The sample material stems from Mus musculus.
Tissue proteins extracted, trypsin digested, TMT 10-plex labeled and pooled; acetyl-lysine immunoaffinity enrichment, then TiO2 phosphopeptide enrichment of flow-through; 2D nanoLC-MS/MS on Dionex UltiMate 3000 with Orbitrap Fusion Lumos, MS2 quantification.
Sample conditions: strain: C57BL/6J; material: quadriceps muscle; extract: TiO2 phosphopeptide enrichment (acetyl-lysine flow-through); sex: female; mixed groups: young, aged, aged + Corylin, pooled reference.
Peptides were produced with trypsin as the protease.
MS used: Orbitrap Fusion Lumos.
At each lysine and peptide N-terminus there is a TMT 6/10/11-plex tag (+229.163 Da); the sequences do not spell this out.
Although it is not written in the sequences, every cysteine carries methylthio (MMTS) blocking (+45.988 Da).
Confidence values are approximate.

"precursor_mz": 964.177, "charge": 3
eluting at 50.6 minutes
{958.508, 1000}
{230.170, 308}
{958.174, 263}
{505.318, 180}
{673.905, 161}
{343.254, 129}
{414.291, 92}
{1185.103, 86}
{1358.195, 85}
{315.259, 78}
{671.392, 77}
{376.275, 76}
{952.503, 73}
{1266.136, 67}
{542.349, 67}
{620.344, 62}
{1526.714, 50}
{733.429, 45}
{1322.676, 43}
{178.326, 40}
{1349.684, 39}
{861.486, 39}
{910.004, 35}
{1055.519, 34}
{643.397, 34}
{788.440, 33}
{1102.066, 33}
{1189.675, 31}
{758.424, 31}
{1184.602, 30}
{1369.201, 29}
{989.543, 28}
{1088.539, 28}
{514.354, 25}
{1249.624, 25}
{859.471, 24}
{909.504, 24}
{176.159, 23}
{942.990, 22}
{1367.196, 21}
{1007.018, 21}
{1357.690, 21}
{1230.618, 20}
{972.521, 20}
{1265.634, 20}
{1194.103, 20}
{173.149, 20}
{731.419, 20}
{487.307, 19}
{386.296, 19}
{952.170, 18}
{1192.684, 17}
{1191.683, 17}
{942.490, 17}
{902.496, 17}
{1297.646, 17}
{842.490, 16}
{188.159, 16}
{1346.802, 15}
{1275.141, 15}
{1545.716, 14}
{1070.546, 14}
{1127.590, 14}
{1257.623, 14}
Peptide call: LAQESTMD(-h2o)VENDKQQLDEK
Reliability: more likely than not
Other possibilities: LAQESTMDVE(-h2o)NDKQQLDEK [less likely]
Peak identities, taking the likeliest candidate:
ion	m/z
intact tag	230.170
a1+	315.259
b1+	343.254
y1+	376.275
a2+	386.296
b2+	414.291
y2-H2O+	487.307
y2+	505.318
a3+	514.354
b3+	542.349
y3+	620.344
a4+	643.397
b4+	671.392
y7++	673.905
y8++	731.419
y4+	733.429
b5+	758.424
y9++	788.440
b6+	859.471
y5+	861.486
y11++	902.496
b13-H2O++	942.490
b13-H2O++ iso1	942.990
precursor-H2O+++	958.174
y6+	989.543
b15-H2O++	1070.546
b17-H2O++	1184.602
y18-H2O++	1265.634
y7+	1346.802